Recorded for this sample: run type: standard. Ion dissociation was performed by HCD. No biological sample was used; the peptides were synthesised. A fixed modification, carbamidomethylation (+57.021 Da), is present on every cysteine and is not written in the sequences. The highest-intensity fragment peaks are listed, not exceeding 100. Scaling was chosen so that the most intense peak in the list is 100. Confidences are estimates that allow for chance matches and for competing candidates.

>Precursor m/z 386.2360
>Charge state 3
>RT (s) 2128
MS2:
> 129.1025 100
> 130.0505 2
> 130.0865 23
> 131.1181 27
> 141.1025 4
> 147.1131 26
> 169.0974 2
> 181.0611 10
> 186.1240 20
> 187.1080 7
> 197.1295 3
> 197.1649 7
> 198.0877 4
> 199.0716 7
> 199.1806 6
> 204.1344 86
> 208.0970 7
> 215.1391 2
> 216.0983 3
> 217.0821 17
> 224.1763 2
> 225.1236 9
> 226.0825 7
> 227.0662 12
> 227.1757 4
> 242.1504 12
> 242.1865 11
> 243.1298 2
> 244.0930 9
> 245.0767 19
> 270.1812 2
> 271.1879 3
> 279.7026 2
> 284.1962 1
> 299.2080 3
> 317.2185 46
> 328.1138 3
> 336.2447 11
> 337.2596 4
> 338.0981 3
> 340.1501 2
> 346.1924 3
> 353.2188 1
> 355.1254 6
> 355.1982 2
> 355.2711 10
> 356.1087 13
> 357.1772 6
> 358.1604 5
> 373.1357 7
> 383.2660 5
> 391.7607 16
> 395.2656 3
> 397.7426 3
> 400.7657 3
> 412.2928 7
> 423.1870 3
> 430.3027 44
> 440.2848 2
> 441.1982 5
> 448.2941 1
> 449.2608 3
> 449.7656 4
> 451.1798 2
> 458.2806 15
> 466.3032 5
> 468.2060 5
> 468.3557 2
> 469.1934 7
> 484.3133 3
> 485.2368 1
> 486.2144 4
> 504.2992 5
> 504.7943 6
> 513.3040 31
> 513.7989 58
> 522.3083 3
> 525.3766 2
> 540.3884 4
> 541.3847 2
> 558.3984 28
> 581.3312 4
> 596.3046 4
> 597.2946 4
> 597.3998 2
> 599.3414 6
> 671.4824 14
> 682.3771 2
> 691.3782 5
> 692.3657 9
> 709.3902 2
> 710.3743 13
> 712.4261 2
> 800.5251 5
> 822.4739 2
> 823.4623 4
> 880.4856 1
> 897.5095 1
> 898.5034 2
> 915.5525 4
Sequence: LQDELKLLGK
Reliability: firm, 99%
Mods: none; Precursor error: -0.1 ppm; Explained intensity: 78%; Cleavages seen: 9 of 9
Interpreted peaks:
129.1025  y1-18
130.0865  y1-17
147.1131  y1
186.1240  y2-18
187.1080  y2-17
199.1806  int(LL-28)
204.1344  y2
216.0983  int(QD-28)
217.0821  int(DE-28)
225.1236  b2-17
227.0662  int(DE-18)
227.1757  int(LL)
242.1504  b2
242.1865  int(LK)
244.0930  int(QD)
245.0767  int(DE)
271.1879  y5-17(2+)
279.7026  y5(2+)
284.1962  int(LLG)
299.2080  y3-18
317.2185  y3
336.2447  y6(2+)
340.1501  b3-17
355.1254  int(QDE-18)
355.1982  b6-18(2+)
355.2711  int(LKL)
357.1772  b3
358.1604  int(DEL)
373.1357  int(QDE)
391.7607  y7-18(2+)
400.7657  y7(2+)
412.2928  y4-18
430.3027  y4
449.7656  y8-17(2+)
458.2806  y8(2+)
468.2060  b4-18
468.3557  int(LKLL)
469.1934  b4-17
484.3133  int(ELKL)
513.3040  y9-18(2+)
513.7989  y9-17(2+)
522.3083  y9(2+)
558.3984  y5
671.4824  y6
709.3902  b6-18
710.3743  b6-17
800.5251  y7
822.4739  b7-18
823.4623  b7-17
915.5525  y8